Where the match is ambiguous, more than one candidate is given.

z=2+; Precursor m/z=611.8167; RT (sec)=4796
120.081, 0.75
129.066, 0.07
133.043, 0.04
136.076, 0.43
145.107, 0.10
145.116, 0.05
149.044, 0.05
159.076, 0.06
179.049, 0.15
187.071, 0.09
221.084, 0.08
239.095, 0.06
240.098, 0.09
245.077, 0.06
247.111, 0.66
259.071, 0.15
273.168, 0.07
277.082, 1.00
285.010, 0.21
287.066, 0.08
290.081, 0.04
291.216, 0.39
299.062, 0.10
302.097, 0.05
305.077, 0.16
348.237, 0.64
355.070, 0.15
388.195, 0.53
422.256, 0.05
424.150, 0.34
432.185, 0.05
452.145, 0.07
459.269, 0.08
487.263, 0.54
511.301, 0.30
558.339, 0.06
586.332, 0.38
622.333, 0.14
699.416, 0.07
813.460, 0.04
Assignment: [iTRAQ4plex]-QDVVLNYPM
Posterior probability: 99%
PTMs: an iTRAQ 4-plex tag on the N-terminus | Monoisotopic mass: 1221.6185 Da | Error: +0.2 ppm
Matched peaks: y2 247.111 | b1 273.168 | b2 388.195 | b3 487.263 | b4 586.332 | b5 699.416 | b6 813.460 | a3 459.269 | a4 558.339 | imm Y 136.076

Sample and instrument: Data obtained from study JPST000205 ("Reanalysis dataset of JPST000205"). The sample was prepared from Homo sapiens. The sample was digested using trypsin. Run on LTQ Orbitrap Velos.